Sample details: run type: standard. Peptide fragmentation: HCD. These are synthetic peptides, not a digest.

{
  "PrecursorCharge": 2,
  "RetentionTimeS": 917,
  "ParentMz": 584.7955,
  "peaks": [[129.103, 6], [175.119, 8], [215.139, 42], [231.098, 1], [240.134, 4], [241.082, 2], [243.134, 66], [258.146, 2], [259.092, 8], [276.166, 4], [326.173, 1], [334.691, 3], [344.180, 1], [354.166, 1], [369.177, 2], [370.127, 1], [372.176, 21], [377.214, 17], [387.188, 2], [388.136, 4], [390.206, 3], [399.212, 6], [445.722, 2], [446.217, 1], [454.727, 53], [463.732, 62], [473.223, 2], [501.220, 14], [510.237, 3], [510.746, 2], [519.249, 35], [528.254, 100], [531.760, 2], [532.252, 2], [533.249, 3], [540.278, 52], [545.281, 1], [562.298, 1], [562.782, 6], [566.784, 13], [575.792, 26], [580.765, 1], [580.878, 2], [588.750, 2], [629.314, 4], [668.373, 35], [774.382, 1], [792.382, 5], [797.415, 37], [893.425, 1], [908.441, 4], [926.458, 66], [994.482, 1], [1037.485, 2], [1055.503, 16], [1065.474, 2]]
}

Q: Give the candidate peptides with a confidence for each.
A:
1. IEEEKYTTR (prob. 0.99)

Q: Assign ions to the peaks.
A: 175.119 = y1 | 276.166 = y2 | 377.214 = y3 | 540.278 = y4 | 668.373 = y5 | 334.691 = y5 2+ | 797.415 = y6 | 399.212 = y6 2+ | 926.458 = y7 | 463.732 = y7 2+ | 1055.503 = y8 | 528.254 = y8 2+ | 243.134 = b2 | 372.176 = b3 | 501.220 = b4 | 629.314 = b5 | 792.382 = b6 | 893.425 = b7 | 994.482 = b8 | 326.173 = y5-NH3 2+ | 390.206 = y6-H2O 2+ | 908.441 = y7-H2O | 454.727 = y7-H2O 2+ | 1037.485 = y8-H2O | 519.249 = y8-H2O 2+ | 354.166 = b3-H2O | 215.139 = a2 | 344.180 = a3 | 473.223 = a4 | 575.792 = parent-H2O 2+ | 231.098 = internal EE-CO | 240.134 = internal EK-H2O | 241.082 = internal EE-H2O | 258.146 = internal EK | 259.092 = internal EE | 369.177 = internal EEK-H2O | 370.127 = internal EEE-H2O | 387.188 = internal EEK | 388.136 = internal EEE

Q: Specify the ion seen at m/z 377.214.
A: The signal at m/z 377.214 is annotated y3: the last 3 residues (TTR), charge 1+.